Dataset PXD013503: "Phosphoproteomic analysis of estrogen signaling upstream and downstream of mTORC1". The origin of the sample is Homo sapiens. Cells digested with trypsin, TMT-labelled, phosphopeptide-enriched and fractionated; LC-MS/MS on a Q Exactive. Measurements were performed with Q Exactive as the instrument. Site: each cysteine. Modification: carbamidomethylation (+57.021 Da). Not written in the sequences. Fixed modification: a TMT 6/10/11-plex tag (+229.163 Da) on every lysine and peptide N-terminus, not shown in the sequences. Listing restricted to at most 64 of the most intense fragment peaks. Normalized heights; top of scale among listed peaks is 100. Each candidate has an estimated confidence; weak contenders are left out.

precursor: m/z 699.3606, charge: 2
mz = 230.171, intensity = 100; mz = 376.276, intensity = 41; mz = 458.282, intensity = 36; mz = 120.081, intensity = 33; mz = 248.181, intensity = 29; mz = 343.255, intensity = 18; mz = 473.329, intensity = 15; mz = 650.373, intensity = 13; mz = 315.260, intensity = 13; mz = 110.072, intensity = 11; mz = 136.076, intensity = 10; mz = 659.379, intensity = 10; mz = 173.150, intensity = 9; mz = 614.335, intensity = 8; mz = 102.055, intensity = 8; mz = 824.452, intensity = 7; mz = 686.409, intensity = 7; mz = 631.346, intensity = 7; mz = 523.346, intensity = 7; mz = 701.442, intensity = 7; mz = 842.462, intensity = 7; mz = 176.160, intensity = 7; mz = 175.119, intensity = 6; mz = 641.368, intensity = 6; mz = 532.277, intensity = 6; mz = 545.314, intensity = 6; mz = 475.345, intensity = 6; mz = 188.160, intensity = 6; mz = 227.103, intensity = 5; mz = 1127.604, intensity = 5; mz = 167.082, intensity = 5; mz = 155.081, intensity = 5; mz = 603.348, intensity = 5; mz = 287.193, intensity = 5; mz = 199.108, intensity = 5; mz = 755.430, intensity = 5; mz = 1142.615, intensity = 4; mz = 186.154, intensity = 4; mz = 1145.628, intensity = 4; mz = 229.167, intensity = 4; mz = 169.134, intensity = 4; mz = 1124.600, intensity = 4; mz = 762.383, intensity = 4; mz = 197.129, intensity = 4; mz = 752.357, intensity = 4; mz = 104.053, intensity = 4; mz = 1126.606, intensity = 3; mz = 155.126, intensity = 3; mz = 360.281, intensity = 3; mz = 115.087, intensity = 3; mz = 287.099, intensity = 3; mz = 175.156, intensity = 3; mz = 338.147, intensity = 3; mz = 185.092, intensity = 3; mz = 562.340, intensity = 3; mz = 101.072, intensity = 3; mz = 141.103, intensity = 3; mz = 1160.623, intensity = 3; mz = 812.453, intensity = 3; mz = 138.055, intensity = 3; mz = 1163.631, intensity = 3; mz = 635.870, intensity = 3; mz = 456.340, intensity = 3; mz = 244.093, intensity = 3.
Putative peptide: LDSS[Phospho]YFK (confidence 0.99)
PTMs: phosphorylation on S4; Molecular formula: C56[13C]8H99N10[15N]2O20P; Calculated monoisotopic mass: 1396.7045 Da; Mass error: +1.5 ppm; Explained intensity: 53%; Stretches of unproven order: none
Fragment matches:
mz = 230.171, intensity = 100, id = whole tag; mz = 376.276, intensity = 41, id = y1; mz = 458.282, intensity = 36, id = b2; mz = 120.081, intensity = 33, id = immonium F; mz = 248.181, intensity = 29, id = none; mz = 343.255, intensity = 18, id = b1; mz = 473.329, intensity = 15, id = none; mz = 650.373, intensity = 13, id = p-H3PO4++; mz = 315.260, intensity = 13, id = a1; mz = 110.072, intensity = 11, id = none; mz = 136.076, intensity = 10, id = immonium Y; mz = 659.379, intensity = 10, id = none; mz = 173.150, intensity = 9, id = none; mz = 614.335, intensity = 8, id = b4-H3PO4; mz = 102.055, intensity = 8, id = none; mz = 824.452, intensity = 7, id = none; mz = 686.409, intensity = 7, id = y3; mz = 631.346, intensity = 7, id = none; mz = 523.346, intensity = 7, id = y2; mz = 701.442, intensity = 7, id = none; mz = 842.462, intensity = 7, id = y5-H3PO4; mz = 176.160, intensity = 7, id = none; mz = 175.119, intensity = 6, id = none; mz = 641.368, intensity = 6, id = none; mz = 532.277, intensity = 6, id = none; mz = 545.314, intensity = 6, id = b3; mz = 475.345, intensity = 6, id = none; mz = 188.160, intensity = 6, id = none; mz = 227.103, intensity = 5, id = none; mz = 1127.604, intensity = 5, id = none; mz = 167.082, intensity = 5, id = none; mz = 155.081, intensity = 5, id = none; mz = 603.348, intensity = 5, id = none; mz = 287.193, intensity = 5, id = none; mz = 199.108, intensity = 5, id = none; mz = 755.430, intensity = 5, id = y4-H3PO4; mz = 1142.615, intensity = 4, id = none; mz = 186.154, intensity = 4, id = none; mz = 1145.628, intensity = 4, id = none; mz = 229.167, intensity = 4, id = none; mz = 169.134, intensity = 4, id = none; mz = 1124.600, intensity = 4, id = none; mz = 762.383, intensity = 4, id = none; mz = 197.129, intensity = 4, id = none; mz = 752.357, intensity = 4, id = none; mz = 104.053, intensity = 4, id = none; mz = 1126.606, intensity = 3, id = none; mz = 155.126, intensity = 3, id = none; mz = 360.281, intensity = 3, id = none; mz = 115.087, intensity = 3, id = none; mz = 287.099, intensity = 3, id = none; mz = 175.156, intensity = 3, id = none; mz = 338.147, intensity = 3, id = none; mz = 185.092, intensity = 3, id = none; mz = 562.340, intensity = 3, id = none; mz = 101.072, intensity = 3, id = none; mz = 141.103, intensity = 3, id = none; mz = 1160.623, intensity = 3, id = none; mz = 812.453, intensity = 3, id = none; mz = 138.055, intensity = 3, id = none; mz = 1163.631, intensity = 3, id = none; mz = 635.870, intensity = 3, id = none; mz = 456.340, intensity = 3, id = none; mz = 244.093, intensity = 3, id = none.